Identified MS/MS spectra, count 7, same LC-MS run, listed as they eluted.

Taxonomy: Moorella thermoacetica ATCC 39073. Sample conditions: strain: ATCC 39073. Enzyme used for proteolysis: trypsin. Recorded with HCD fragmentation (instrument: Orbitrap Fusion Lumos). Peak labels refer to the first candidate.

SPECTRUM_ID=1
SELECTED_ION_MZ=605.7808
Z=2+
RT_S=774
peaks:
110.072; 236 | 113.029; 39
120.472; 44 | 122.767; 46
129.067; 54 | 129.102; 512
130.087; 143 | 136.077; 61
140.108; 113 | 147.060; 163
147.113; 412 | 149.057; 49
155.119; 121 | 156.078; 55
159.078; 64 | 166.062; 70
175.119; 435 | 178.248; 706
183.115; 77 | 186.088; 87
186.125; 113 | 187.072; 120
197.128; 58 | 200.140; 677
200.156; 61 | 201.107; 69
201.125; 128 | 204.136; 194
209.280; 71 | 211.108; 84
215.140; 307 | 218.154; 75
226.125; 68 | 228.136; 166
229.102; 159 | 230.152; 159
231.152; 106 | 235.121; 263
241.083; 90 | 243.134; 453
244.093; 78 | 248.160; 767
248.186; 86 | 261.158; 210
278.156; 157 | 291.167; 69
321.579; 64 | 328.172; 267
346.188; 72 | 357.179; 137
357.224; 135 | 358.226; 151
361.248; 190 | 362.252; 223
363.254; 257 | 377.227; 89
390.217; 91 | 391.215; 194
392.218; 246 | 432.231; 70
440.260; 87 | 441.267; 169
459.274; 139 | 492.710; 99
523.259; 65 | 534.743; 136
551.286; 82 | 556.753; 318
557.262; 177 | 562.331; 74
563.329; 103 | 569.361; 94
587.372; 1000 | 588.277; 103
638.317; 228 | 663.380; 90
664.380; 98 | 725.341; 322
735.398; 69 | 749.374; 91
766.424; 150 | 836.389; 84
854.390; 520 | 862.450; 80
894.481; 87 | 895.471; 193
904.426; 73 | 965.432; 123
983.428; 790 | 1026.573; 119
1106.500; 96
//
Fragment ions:
| m/z | ion |
|---|---|
| 175.119 | y1 +R |
| 551.286 | y5 |
| 638.317 | y6 +S |
| 725.341 | y7 +S |
| 854.390 | y8 +E |
| 983.428 | y9 +E |
| 228.136 | b2 +NL |
| 357.179 | b3 +E |
| 836.389 | y8-H2O |
| 965.432 | y9-H2O |
| 211.108 | b2-NH3 |
| 200.140 | a2 |
Potential peptides:
  NLEESSSTTSR 0.99
Bonds covered: 6 of 10
Precursor neutral mass: 1209.547 Da

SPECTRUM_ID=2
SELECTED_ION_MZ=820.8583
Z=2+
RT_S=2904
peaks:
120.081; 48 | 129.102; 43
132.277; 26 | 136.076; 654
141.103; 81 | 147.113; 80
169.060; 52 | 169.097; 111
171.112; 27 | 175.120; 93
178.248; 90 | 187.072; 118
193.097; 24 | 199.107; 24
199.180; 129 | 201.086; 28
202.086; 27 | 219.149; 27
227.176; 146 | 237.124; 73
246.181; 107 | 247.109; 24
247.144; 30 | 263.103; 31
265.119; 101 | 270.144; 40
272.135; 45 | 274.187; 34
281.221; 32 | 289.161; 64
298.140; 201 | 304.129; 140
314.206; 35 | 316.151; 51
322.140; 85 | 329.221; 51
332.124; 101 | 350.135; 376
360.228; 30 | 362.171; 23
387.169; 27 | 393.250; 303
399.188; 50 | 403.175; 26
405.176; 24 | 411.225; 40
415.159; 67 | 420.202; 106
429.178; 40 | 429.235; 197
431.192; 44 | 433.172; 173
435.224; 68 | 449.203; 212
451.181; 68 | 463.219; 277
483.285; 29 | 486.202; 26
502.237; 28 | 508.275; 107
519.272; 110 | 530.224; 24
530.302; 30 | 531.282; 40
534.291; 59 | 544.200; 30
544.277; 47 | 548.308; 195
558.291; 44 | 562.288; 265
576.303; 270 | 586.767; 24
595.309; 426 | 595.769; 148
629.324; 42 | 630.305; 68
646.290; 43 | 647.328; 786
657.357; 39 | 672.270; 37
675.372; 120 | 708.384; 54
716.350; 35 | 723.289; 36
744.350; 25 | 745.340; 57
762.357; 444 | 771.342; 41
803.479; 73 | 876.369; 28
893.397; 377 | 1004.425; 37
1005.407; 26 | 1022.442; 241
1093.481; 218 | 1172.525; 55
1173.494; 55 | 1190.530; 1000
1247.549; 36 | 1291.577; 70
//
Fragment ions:
| m/z | ion |
|---|---|
| 175.120 | y1 +R |
| 289.161 | y2 +N |
| 420.202 | y3 +M |
| 519.272 | y4 +V |
| 647.328 | y5 +Q |
| 762.357 | y6 +D |
| 893.397 | y7 +M |
| 1022.442 | y8 +E |
| 1093.481 | y9 +A |
| 1190.530 | y10 +P |
| 595.769 | y10^2 |
| 1291.577 | y11 +T |
| 646.290 | y11^2 |
| 187.072 | b2 +EG |
| 350.135 | b3 +Y |
| 451.181 | b4 +T |
| 272.135 | y2-NH3 |
| 403.175 | y3-NH3 |
| 502.237 | y4-NH3 |
| 630.305 | y5-NH3 |
| 744.350 | y6-H2O |
| 745.340 | y6-NH3 |
| 876.369 | y7-NH3 |
| 1004.425 | y8-H2O |
| 1005.407 | y8-NH3 |
| 1172.525 | y10-H2O |
| 1173.494 | y10-NH3 |
| 586.767 | y10-H2O^2 |
| 169.060 | b2-H2O |
| 332.124 | b3-H2O |
| 433.172 | b4-H2O |
| 530.224 | b5-H2O |
| 322.140 | a3 |
| 141.103 | internal PA-CO |
| 169.097 | internal PA |
| 171.112 | internal TP-CO |
| 199.107 | internal TP |
| 201.086 | internal AE |
| 237.124 | internal YT-CO |
| 247.109 | internal YT-H2O |
| 265.119 | internal YT |
| 270.144 | internal TPA |
| 298.140 | internal PAE |
| 362.171 | internal YTP |
| 399.188 | internal TPAE |
| 429.178 | internal PAEM |
| 672.270 | internal PAEMDQ |
| 136.076 | imm Y |
Potential peptides:
  EGYTPAEMDQVMNR 0.99
Bonds covered: 12 of 13
Precursor neutral mass: 1639.702 Da

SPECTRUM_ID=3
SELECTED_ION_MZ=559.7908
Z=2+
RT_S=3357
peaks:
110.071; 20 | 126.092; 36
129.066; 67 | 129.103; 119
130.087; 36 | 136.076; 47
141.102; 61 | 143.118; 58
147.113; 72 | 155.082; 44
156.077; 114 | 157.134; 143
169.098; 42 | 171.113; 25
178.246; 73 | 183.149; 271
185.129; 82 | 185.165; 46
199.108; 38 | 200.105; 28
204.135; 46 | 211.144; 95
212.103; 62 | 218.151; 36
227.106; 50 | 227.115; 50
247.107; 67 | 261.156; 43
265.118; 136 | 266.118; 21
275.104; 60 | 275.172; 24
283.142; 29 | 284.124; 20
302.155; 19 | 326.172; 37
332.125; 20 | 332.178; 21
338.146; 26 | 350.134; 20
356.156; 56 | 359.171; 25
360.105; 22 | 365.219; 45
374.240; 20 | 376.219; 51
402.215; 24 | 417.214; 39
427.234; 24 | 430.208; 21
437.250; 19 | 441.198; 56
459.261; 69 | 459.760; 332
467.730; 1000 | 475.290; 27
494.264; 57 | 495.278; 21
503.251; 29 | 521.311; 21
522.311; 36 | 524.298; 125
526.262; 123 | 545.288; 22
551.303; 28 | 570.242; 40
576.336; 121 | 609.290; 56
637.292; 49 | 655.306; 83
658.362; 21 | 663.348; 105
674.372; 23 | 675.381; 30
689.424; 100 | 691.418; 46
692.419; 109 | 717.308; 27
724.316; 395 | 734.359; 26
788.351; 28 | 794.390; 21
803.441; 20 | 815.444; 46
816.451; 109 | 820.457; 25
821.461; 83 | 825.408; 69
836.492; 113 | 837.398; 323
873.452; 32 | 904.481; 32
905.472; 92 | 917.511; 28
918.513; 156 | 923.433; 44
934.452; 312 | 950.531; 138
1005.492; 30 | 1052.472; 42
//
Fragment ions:
| m/z | ion |
|---|---|
| 147.113 | y1 +K |
| 218.151 | y2 +A |
| 365.219 | y3 +F |
| 494.264 | y4 +E |
| 609.290 | y5 +D |
| 724.316 | y6 +D |
| 837.398 | y7 +L |
| 934.452 | y8 +P |
| 467.730 | y8^2 |
| 1005.492 | y9 +A |
| 503.251 | y9^2 |
| 185.129 | b2 +LA |
| 129.103 | y1-H2O |
| 130.087 | y1-NH3 |
| 157.134 | a2 |
| 326.172 | internal PLD |
| 360.105 | internal DDE |
| 441.198 | internal PLDD |
| 570.242 | internal PLDDE |
| 717.308 | internal PLDDEF |
Potential peptides:
  LAPLDDEFAK 0.99
Bonds covered: 9 of 9
Precursor neutral mass: 1117.567 Da
Likely also present: AGAPEGLFLNK/2 at m/z 558.81, with b2 129.066, b3 200.105, y2 261.156, y3 374.240, y4 521.311, y6 691.418, y7 820.457, y8 917.511

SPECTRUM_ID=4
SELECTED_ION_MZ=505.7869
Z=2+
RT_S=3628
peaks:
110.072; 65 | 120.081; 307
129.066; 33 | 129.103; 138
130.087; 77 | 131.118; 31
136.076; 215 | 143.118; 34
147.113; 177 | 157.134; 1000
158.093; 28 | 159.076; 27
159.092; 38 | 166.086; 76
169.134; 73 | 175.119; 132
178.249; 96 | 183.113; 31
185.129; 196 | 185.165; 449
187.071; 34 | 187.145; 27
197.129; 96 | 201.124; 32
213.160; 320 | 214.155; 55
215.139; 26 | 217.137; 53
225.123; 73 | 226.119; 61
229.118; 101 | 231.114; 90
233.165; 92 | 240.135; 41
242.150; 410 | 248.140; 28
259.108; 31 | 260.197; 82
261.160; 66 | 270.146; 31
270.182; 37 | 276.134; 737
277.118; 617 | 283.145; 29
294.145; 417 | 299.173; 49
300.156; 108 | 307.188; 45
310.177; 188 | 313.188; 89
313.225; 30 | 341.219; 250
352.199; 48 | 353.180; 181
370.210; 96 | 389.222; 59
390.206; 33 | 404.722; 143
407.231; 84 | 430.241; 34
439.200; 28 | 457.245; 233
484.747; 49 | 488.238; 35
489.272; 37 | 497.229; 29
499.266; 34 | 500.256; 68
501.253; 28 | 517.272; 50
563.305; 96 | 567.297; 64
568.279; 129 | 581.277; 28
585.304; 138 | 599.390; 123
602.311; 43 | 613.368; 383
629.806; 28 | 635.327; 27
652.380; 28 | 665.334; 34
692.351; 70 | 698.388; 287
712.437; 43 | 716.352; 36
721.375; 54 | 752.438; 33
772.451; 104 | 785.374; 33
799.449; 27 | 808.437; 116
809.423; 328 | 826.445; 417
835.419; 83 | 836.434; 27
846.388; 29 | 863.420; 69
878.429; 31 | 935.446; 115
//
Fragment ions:
| m/z | ion |
|---|---|
| 147.113 | y1 +K |
| 310.177 | y2 +Y |
| 457.245 | y3 +F |
| 585.304 | y4 +Q |
| 698.388 | y5 +L |
| 826.445 | y6 +Q |
| 185.129 | b2 +AI |
| 313.188 | b3 +Q |
| 129.103 | y1-H2O |
| 130.087 | y1-NH3 |
| 567.297 | y4-H2O |
| 568.279 | y4-NH3 |
| 809.423 | y6-NH3 |
| 157.134 | a2 |
| 370.210 | internal QLQ |
| 389.222 | internal LQF |
| 439.200 | internal QFY |
| 120.081 | imm F |
| 136.076 | imm Y |
Potential peptides:
  AIQLQFYK 0.99
Bonds covered: 6 of 7
Precursor neutral mass: 1009.559 Da

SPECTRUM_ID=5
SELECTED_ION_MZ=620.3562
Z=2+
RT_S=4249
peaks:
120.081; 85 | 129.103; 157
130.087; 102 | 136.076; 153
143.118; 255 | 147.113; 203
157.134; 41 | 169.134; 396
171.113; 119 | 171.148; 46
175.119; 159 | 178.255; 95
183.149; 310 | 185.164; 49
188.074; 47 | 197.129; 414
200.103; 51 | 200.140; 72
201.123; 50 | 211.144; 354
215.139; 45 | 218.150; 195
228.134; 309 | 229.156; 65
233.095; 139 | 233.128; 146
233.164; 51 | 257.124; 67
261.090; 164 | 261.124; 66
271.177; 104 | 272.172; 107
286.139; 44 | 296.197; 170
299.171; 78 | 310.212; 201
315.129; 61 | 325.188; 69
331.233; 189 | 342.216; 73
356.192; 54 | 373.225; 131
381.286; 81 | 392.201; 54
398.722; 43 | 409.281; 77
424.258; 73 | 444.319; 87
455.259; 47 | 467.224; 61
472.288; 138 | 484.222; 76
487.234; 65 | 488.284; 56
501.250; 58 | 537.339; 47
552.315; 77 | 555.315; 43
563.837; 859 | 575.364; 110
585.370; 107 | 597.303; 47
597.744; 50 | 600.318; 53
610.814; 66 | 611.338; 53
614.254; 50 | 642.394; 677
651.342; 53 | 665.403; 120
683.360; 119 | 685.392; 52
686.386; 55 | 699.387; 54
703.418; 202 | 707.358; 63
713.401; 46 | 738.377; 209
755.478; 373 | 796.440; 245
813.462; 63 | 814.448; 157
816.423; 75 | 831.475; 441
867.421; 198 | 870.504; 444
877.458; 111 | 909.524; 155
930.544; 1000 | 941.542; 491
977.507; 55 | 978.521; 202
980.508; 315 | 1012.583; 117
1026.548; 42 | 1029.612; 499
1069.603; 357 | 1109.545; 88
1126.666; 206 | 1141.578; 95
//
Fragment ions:
| m/z | ion |
|---|---|
| 175.119 | y1 +R |
| 272.172 | y2 +P |
| 472.288 | y4 +VT |
| 585.370 | y5 +L |
| 642.394 | y6 +G |
| 755.478 | y7 +L |
| 870.504 | y8 +D |
| 941.542 | y9 +A |
| 1012.583 | y10 +A |
| 1069.603 | y11 +G |
| 171.113 | b2 +GL |
| 228.134 | b3 +G |
| 299.171 | b4 +A |
| 356.192 | y3-NH3 |
| 455.259 | y4-NH3 |
| 467.224 | b6-H2O |
| 143.118 | a2 |
| 200.140 | a3 |
| 271.177 | a4 |
| 200.103 | internal GAA |
| 286.139 | internal DLG |
| 315.129 | internal GAAD |
Potential peptides:
  GLGAADLGLVTPR 0.99
Bonds covered: 10 of 12
Precursor neutral mass: 1238.698 Da
Likely also present: LPVVQQMILAK/2 at m/z 620.38, with y1 147.113, b2 211.144, y2 218.150, b3 310.212, y3 331.233, b4 409.281, y4 444.319, b5 537.339, b6 665.403, y6 703.418, b7 796.440, y7 831.475, b8 909.524, y8 930.544, y9 1029.612, y10 1126.666

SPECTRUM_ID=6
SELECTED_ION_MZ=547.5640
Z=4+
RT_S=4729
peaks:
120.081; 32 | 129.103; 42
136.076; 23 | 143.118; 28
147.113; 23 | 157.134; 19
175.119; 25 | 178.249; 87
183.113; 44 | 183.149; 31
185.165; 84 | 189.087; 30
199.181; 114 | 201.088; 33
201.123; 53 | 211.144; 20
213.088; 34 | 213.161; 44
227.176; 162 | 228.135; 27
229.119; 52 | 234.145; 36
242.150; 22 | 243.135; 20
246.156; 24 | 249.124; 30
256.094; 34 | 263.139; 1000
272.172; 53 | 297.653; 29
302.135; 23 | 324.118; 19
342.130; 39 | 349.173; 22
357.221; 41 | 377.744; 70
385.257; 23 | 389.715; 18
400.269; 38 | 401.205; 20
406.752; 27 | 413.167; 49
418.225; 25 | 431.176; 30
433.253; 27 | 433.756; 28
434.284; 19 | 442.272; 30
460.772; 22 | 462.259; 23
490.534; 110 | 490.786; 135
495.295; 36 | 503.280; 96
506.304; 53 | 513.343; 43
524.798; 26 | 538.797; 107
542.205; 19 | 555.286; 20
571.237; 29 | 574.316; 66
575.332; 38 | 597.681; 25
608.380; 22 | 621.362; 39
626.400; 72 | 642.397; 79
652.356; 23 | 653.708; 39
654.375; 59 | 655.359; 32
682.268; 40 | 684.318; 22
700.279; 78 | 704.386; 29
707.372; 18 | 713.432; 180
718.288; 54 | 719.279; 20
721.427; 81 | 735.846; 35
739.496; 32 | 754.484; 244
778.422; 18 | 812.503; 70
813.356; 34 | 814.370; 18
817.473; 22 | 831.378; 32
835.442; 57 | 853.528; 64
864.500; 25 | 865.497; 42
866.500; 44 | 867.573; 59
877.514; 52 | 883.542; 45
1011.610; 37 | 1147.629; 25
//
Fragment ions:
| m/z | ion |
|---|---|
| 175.119 | y1 +R |
| 272.172 | y2 +P |
| 400.269 | y3 +K |
| 513.343 | y4 +I |
| 642.397 | y5 +E |
| 713.432 | y6 +A |
| 357.221 | y6^2 |
| 812.503 | y7 +V |
| 406.752 | y7^2 |
| 883.542 | y8 +A |
| 442.272 | y8^2 |
| 1011.610 | y10 +GA |
| 506.304 | y10^2 |
| 597.681 | y18^3 |
| 621.362 | y19^3 +A |
| 653.708 | y20^3 +P |
| 490.534 | y20^4 |
| 229.119 | b2 +LD |
| 707.372 | b7 |
| 866.500 | y8-NH3 |
| 433.756 | y8-NH3^2 |
| 201.123 | a2 |
| 490.786 | y20^4 iso1 |
Potential peptides:
  LDPAGRPDLAGLGAAVAEIKPR 0.99
Bonds covered: 13 of 21
Precursor neutral mass: 2186.227 Da
Likely also present: GAINLLQLPR/2 at m/z 547.84, with b3 242.150, y3 385.257, y5 626.400, y7 853.528

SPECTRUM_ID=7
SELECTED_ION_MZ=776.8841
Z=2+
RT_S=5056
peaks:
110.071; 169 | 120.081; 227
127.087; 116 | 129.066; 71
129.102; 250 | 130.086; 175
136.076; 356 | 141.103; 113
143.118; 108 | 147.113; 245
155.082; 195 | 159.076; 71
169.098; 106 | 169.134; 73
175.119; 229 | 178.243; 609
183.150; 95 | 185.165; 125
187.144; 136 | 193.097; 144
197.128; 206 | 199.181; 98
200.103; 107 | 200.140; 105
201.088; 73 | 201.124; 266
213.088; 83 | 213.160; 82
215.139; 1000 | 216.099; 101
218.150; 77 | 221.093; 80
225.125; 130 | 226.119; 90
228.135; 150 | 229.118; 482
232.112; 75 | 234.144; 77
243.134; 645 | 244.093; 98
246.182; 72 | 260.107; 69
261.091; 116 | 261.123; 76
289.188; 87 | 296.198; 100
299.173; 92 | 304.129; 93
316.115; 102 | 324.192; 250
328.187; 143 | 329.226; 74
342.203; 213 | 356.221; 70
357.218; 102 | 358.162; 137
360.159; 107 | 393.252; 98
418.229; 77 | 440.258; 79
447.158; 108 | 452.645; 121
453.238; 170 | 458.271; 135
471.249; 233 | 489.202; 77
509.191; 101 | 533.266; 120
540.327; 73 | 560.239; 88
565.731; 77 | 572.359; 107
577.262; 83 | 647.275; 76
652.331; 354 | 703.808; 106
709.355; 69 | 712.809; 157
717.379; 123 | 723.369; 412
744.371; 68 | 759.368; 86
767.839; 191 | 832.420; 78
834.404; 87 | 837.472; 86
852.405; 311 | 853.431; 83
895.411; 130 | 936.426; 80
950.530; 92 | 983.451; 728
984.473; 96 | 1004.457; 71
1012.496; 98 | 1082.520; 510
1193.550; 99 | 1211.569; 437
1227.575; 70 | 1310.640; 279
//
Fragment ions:
| m/z | ion |
|---|---|
| 147.113 | y1 +K |
| 246.182 | y2 +V |
| 393.252 | y3 +F |
| 652.331 | y6 +GSD |
| 723.369 | y7 +A |
| 852.405 | y8 +E |
| 983.451 | y9 +M |
| 1082.520 | y10 +V |
| 1211.569 | y11 +E |
| 1310.640 | y12 +V |
| 243.134 | b2 +EI |
| 342.203 | b3 +V |
| 471.249 | b4 +E |
| 129.102 | y1-H2O |
| 130.086 | y1-NH3 |
| 834.404 | y8-H2O |
| 1193.550 | y11-H2O |
| 225.125 | b2-H2O |
| 324.192 | b3-H2O |
| 453.238 | b4-H2O |
| 215.139 | a2 |
| 129.066 | internal AG |
| 185.165 | internal IV-CO |
| 201.088 | internal EA |
| 201.124 | internal VE-CO |
| 213.160 | internal IV |
| 216.099 | internal AGS |
| 229.118 | internal VE |
| 261.091 | internal ME |
| 328.187 | internal VEV |
| 360.159 | internal EVM |
| 489.202 | internal EVME |
| 120.081 | imm F |
Potential peptides:
  EIVEVMEAGSDFVK 0.99
Bonds covered: 10 of 13
Precursor neutral mass: 1551.754 Da